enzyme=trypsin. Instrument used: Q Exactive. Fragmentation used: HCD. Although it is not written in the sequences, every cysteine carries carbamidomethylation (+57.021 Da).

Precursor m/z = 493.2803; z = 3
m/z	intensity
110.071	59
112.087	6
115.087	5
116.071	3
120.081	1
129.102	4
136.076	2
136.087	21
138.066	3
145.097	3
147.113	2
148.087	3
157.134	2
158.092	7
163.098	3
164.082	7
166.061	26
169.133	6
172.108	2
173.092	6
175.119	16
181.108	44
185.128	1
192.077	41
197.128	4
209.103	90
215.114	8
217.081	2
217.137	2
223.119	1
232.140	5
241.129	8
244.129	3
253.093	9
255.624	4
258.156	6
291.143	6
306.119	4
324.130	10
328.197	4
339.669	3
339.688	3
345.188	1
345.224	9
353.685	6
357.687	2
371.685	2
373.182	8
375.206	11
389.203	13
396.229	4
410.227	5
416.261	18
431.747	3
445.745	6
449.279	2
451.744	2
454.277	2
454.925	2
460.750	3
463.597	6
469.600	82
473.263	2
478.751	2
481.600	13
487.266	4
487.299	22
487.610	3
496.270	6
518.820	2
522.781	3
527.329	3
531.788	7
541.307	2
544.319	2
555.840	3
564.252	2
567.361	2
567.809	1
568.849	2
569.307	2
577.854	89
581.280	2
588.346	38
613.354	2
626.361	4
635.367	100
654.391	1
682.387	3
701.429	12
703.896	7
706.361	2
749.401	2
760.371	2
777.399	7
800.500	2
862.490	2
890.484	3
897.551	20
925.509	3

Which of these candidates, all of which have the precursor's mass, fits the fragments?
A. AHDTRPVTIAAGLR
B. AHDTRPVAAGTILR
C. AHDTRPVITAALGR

Final answer: C, AHDTRPVITAALGR.

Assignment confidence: secure
Assignments: {"y1 +R": 175.119, "y2 +G": 232.140, "y3 +L": 345.224, "y4 +A": 416.261, "y5 +A": 487.299, "y6 +T": 588.346, "y7 +I": 701.429, "y8 +V": 800.500, "y9 +P": 897.551, "y9++": 449.279, "y10++ +R": 527.329, "y11++ +T": 577.854, "y12++ +D": 635.367, "y13++ +H": 703.896, "y13+++": 469.600, "b2 +AH": 209.103, "b3 +D": 324.130, "b5 +TR": 581.280, "b5++": 291.143, "b6++ +P": 339.669, "b7 +V": 777.399, "b7++": 389.203, "b8 +I": 890.484, "b8++": 445.745, "b9++ +T": 496.270, "b10++ +A": 531.788, "y1-NH3": 158.092, "y2-NH3": 215.114, "y3-NH3": 328.197, "y10-NH3++": 518.820, "y11-H2O++": 568.849, "y12-H2O++": 626.361, "b3-H2O": 306.119, "b5-NH3": 564.252, "b7-NH3": 760.371, "b9-H2O++": 487.266, "b10-H2O++": 522.781, "a2": 181.108, "a7": 749.401, "a8": 862.490, "internal-TA-CO": 145.097, "internal-AL-CO": 157.134, "internal-PV-CO": 169.133, "internal-TA": 173.092, "internal-AL": 185.128, "internal-PV": 197.128, "internal-DT": 217.081, "internal-TAA": 244.129, "internal-HD": 253.093, "internal-TR": 258.156, "internal-DTR": 373.182, "internal-TRPV": 454.277, "imm(H)": 110.071, "imm(R-NH3)": 112.087}